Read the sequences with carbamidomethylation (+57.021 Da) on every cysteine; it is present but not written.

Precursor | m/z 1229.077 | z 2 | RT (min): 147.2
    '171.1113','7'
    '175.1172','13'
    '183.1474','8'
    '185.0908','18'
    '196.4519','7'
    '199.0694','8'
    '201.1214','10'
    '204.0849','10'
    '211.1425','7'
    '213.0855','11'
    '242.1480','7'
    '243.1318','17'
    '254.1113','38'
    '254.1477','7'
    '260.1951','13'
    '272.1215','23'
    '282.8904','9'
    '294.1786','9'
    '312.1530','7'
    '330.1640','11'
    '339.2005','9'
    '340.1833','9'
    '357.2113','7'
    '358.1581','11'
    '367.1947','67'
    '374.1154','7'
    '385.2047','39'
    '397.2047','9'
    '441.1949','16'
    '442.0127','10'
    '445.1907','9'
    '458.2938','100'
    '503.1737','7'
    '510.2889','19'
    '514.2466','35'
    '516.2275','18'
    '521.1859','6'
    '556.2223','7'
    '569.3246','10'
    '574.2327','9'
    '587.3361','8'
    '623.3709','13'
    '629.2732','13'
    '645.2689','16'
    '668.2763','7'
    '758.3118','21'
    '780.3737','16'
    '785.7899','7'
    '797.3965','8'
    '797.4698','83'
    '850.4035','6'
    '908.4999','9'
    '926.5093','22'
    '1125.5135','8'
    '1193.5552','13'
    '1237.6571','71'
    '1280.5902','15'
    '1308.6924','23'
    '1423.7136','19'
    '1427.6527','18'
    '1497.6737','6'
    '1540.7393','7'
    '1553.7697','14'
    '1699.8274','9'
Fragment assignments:
y2: 260.1951
y4: 458.2938
y5: 587.3361
y7: 797.4698
y8: 926.5093
y11: 1237.6571
y12: 1308.6924
y13: 1423.7136
y15: 1699.8274
b2: 185.0908
b3: 272.1215
b4: 385.2047
b5: 514.2466
b6: 629.2732
b7: 758.3118
y5-H2O: 569.3246
y8-H2O: 908.4999
b3-H2O: 254.1113
b4-H2O: 367.1947
a4: 357.2113
internal PL-CO: 183.1474
internal SL: 201.1214
internal PL: 211.1425
internal PD: 213.0855
internal LE: 243.1318
internal PDV: 312.1530
internal SLE: 330.1640
internal EPL: 340.1833
internal LED: 358.1581
internal EDE: 374.1154
internal PDVE: 441.1949
internal SLED: 445.1907
internal EDEF: 521.1859
Ranked matches:
1) (ac)-AASLEDEFEDAPDVEPLEPTLK - 99%
Cleavages seen: 14 of 21
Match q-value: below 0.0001
Protein match: Guided entry of tail-anchored proteins factor 3, ATPase (GET3, A0A671XQX3)
Location: 2-23
Organism: Sparus aurata
Neutral mass: 2456.139 Da
Residues the ladder does not order: A1-A2, F8-E9, P12-V14, P16-L17, P19-T20, L21-K22

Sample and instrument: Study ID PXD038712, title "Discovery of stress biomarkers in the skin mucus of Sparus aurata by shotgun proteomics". The biological material was derived from Sparus aurata. Sample details: material: skin mucus; treatment: hypoxia. Peptides were produced with trypsin as the protease. These spectra were measured on Q Exactive.